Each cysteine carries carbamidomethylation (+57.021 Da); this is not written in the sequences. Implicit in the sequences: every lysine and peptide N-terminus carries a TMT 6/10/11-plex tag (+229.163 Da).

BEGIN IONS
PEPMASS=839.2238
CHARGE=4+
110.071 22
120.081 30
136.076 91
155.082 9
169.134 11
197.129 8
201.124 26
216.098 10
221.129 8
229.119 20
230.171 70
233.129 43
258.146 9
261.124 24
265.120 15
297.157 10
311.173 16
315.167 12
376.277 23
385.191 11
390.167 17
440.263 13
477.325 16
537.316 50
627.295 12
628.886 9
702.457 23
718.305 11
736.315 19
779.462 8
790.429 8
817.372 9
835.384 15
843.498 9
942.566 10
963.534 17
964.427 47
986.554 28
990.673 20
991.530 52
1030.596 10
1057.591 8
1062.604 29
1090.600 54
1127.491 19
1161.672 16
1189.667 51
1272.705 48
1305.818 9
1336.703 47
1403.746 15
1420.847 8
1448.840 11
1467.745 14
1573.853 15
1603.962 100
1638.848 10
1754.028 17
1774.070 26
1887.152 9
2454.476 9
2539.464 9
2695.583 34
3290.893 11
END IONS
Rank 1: KDCEVVM(+15.99)MIGLPGAGKTTWVTK
Match confidence: 0.85
Mass error: -2.1 ppm
Bond coverage: 10 of 21
Observed mass: 3352.866 Da
Peaks accounted for:
* 230.171 = intact tag
* 376.277 = y1
* 477.325 = y2
* 702.457 = b2
* 963.534 = a4
* 991.530 = b4
* 1062.604 = a5
* 1090.600 = b5
* 1161.672 = a6
* 1189.667 = b6
* 1272.705 = b7-CH4SO
* 1336.703 = b7
* 1403.746 = b8-CH4SO
* 1467.745 = b8
* 1573.853 = b10-CH4SO
* 1603.962 = y11
* 1774.070 = y13
* 1887.152 = y14

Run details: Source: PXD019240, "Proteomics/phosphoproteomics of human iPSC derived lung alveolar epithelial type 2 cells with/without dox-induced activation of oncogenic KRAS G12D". The analysed material came from Homo sapiens. Conditions of this sample: strain: iPSC line with NKX2-1 GFP and SFTPC tdTomato reporters; material: iPSC-derived alveolar epithelial type 2 cells; genotype: doxycycline-inducible KRAS G12D in AAVS1; extract: whole proteome; tmt mix: doxycycline vs vehicle. For digestion, trypsin was used. Data acquired on Q Exactive HF-X. These are deconvoluted peaks, so an ion of higher charge, the precursor included, can appear at its 1+ m/z.